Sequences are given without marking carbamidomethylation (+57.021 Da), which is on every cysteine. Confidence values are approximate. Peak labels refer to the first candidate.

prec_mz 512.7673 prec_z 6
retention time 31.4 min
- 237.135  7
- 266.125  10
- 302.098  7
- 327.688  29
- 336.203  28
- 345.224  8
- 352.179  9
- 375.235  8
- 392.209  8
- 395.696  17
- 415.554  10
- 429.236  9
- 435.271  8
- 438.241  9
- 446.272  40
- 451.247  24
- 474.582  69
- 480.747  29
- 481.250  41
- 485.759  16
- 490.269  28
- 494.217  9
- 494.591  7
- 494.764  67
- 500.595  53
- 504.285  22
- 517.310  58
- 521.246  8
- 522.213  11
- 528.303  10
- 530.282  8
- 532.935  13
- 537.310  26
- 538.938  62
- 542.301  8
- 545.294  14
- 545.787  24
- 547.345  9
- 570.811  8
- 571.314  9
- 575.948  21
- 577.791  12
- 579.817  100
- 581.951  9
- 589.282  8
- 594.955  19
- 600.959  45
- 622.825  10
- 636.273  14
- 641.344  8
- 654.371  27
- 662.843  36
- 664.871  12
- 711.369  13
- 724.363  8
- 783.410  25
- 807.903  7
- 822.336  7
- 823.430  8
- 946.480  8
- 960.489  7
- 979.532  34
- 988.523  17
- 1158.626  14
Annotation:
internal-VH	237.135
internal-HQ	266.125
internal-GED	302.098
y6^2+	327.688
b3	336.203
y3	375.235
y7^2+	392.209
y11^3+	415.554
b4	435.271
y4	446.272
b8^2+	451.247
b9-H2O^2+	485.759
y9^2+	490.269
b9^2+	494.764
y14^3+	500.595
y5	517.310
y15^3+	538.938
b10-H2O^2+	542.301
y10-H2O^2+	545.294
y10-NH3^2+	545.787
b11-H2O^2+	570.811
b11-H2O^2+ iso1	571.314
b11^2+	579.817
y16^3+	581.951
y17^3+	600.959
y11^2+	622.825
y6	654.371
b13^2+	664.871
y21^3+	724.363
y7	783.410
y15^2+	807.903
y9	979.532
b9	988.523
b11	1158.626
Interpretation: VVHVLTHDSIGLGEDGPTHQPVEHAASLR
Estimated confidence: 99%
Other contenders: none close
PTMs: none; Formula: C133H211N41O43; Calculated mass: 3070.5584 Da; Backbone bonds with an ion: 16 of 28; Precursor neutral mass: 3070.560 Da

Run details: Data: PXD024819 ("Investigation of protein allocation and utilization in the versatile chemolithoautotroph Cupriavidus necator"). The sample derives from Cupriavidus necator H16. The study asks how the chemolithoautotroph Cupriavidus necator H16 allocates its proteome across growth conditions. Cells were grown in chemostats limited by fructose, formate, succinate or ammonium, with the dilution (growth) rate raised stepwise from 0.05 to 0.25 per hour. Steady-state proteomes were quantified label-free and used to constrain a resource balance analysis model. Recorded for this sample: strain: H16 (DSM 428); genome: GCA_000009285.2; material: whole cells; setting: chemostat steady state; medium: minimal medium, ammonium limitation (fructose carbon source); dilution rate: 0.20 per hour. The protease here was trypsin. Instrument used: Q Exactive HF. Fragmentation used: HCD.